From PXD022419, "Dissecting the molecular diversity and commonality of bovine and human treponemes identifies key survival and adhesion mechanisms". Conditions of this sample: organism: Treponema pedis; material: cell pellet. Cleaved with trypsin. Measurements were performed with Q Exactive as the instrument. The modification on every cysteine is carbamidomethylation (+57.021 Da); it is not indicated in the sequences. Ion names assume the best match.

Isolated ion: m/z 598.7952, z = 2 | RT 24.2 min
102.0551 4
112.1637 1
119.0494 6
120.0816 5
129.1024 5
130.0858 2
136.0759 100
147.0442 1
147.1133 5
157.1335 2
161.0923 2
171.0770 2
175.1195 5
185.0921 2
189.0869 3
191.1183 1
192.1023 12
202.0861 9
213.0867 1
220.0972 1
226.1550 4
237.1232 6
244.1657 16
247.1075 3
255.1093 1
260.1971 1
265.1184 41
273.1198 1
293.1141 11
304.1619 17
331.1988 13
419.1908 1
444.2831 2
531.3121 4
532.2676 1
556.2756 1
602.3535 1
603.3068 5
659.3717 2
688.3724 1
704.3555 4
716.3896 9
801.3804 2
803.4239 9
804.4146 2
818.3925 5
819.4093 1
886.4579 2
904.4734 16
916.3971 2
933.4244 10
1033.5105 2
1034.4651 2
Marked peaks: 147.1133 [y1 +K], 244.1657 [y2 +P], 331.1988 [y3 +S], 444.2831 [y4 +L], 531.3121 [y5 +S], 602.3535 [y6 +A], 659.3717 [y7 +G], 716.3896 [y8 +G], 803.4239 [y9 +S], 904.4734 [y10 +T], 1033.5105 [y11 +E], 293.1141 [b2 +YE], 129.1024 [y1-H2O], 130.0858 [y1-NH3], 226.1550 [y2-H2O], 886.4579 [y10-H2O], 265.1184 [a2], 161.0923 [int(TS-CO)], 171.0770 [int(TS-H2O)], 185.0921 [int(SP)], 189.0869 [int(TS)], 273.1198 [int(SGGA)], 102.0551 [imm(E)], 136.0759 [imm(Y)]
Top candidate: YETSGGASLSPK (0.99)
Chemical formula: C51H81N13O20; Mass error: +3.1 ppm; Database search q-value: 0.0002; From protein: Lipoprotein (TPE_2505, S5ZQP3); Residues: 110-121; Measured neutral mass: 1195.576 Da; Residues the ladder does not order: none
Apparently also in the isolation window: YTDNTALDER, charge 2, m/z 599.27; its peaks: 175.1195 [y1], 304.1619 [y2], 419.1908 [y3], 603.3068 [y5], 704.3555 [y6], 933.4244 [y8]